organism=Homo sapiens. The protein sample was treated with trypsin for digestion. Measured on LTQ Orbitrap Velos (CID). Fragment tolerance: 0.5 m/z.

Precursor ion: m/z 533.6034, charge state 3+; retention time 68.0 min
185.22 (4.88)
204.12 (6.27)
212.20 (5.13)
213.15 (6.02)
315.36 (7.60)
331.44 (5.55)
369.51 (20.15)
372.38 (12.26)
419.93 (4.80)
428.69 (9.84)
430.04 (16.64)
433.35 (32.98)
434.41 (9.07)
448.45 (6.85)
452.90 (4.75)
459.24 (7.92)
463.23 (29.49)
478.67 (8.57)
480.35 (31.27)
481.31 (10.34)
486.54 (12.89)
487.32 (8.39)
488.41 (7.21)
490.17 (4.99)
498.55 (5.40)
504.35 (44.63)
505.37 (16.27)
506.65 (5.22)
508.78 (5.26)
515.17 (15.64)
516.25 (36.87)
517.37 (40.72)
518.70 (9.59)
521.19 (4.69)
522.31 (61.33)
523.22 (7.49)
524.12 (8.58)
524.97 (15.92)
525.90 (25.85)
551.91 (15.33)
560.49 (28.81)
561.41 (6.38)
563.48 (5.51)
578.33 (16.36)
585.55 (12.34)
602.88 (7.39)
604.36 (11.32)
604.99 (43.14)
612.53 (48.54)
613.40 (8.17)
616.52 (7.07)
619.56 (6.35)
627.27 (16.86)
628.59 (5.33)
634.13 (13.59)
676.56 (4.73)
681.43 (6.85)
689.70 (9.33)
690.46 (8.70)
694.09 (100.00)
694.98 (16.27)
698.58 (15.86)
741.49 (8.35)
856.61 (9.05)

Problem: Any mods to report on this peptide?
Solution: The answer is no.

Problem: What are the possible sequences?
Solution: RVLYPNDNFFEGK
Estimated probability: 0.99
Other contenders: -

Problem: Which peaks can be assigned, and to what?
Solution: 204.12 y2+ +GK, 480.35 y4+ +FE, 627.27 y5+ +F, 741.49 y6+ +N, 856.61 y7+ +D, 428.69 y7++, 369.51 b3+ +RVL, 185.22 b3++, 372.38 b6++ +YPN, 430.04 b7++ +D, 560.49 b9++ +NF, 634.13 b10++ +F, 698.58 b11++ +E, 463.23 y4-NH3+, 481.31 y4+ isotope